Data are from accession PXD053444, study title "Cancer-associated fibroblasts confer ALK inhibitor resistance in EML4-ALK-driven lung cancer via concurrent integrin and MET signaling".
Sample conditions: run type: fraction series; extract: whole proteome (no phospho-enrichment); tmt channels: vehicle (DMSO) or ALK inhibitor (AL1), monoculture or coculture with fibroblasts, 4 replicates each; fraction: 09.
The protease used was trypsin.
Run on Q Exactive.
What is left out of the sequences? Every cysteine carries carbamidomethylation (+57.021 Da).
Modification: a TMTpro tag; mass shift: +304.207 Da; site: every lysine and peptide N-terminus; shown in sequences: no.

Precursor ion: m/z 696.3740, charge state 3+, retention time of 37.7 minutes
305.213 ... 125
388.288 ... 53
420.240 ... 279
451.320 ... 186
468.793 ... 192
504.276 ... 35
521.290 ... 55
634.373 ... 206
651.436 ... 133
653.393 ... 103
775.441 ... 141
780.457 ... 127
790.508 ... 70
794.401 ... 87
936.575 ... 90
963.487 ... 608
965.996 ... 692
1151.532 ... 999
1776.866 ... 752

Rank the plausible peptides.
DTICNQDERISK - 99%

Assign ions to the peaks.
451.32 y1 +K | 651.44 y3 +IS | 936.58 y5 +ER | 468.79 y5++ | 420.24 b1 +D | 521.29 b2 +T | 634.37 b3 +I | 794.40 b4 +C | 1151.53 b7 +NQD | 790.51 y4-NH3 | 305.21 whole tag

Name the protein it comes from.
Coronin-1C (CORO1C, Q9ULV4), residues 453 to 464.

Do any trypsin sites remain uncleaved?
Uncut after R9; total 1.

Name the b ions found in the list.
b1, b2, b3, b4 and b7.

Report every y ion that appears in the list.
y1, y3 and y5.